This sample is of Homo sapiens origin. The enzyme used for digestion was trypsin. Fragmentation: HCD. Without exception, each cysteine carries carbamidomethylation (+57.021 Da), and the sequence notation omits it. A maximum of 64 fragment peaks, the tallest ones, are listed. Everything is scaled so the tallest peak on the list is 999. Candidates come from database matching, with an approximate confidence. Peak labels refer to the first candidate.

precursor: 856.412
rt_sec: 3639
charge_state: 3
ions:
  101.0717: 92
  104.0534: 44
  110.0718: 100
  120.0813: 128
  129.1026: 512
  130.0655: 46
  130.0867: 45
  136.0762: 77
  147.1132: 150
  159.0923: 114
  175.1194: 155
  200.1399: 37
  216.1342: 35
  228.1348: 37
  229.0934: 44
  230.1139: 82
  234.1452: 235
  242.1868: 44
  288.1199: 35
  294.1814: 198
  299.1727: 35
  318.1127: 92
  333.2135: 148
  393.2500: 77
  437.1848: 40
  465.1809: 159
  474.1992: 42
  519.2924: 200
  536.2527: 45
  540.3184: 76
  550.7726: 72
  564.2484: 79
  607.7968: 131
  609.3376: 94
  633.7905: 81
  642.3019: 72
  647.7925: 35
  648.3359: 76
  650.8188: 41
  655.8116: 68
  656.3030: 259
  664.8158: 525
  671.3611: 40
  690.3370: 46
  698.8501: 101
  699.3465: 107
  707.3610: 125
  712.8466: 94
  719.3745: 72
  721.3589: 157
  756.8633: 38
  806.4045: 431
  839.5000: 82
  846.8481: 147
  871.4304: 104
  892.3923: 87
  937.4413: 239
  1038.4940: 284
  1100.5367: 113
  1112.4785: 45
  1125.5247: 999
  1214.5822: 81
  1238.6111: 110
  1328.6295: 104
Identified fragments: 147.1132 is y1 +K | 234.1452 is y2 +S | 333.2135 is y3 +V | 519.2924 is y4 +W | 648.3359 is y5 +E | 719.3745 is y6 +A | 806.4045 is y7 +S | 937.4413 is y8 +M | 1038.4940 is y9 +T | 1125.5247 is y10 +S | 1238.6111 is y11 +I | 242.1868 is b2 +IK | 609.3376 is b5 +ETH | 871.4304 is b7 +FD | 1100.5367 is b9 +TQ | 550.7726 is b9 2+ | 1214.5822 is b10 +N | 607.7968 is b10 2+ | 1328.6295 is b11 +N | 664.8158 is b11 2+ | 721.3589 is b12 2+ +I | 129.1026 is y1-H2O | 130.0867 is y1-NH3 | 216.1342 is y2-H2O | 655.8116 is b11-H2O 2+ | 656.3030 is b11-NH3 2+ | 712.8466 is b12-NH3 2+ | 200.1399 is internal-NI-CO | 228.1348 is internal-NI | 229.0934 is internal-NN | 230.1139 is internal-TQ | 288.1199 is internal-SAE | 474.1992 is internal-SAEW | 101.0717 is imm(Q) | 104.0534 is imm(M) | 110.0718 is imm(H) | 120.0813 is imm(F) | 159.0923 is imm(W)
Suggested sequence: IKETHFDTQNNISTMSAEWVSK isolated at M+1 [90%]
Monoisotopic mass: 2565.2170 Da
Bonds covered: 16 of 21
Protein: ATP-dependent DNA/RNA helicase DHX36 (DHX36, Q9H2U1)
Protein positions: 572-593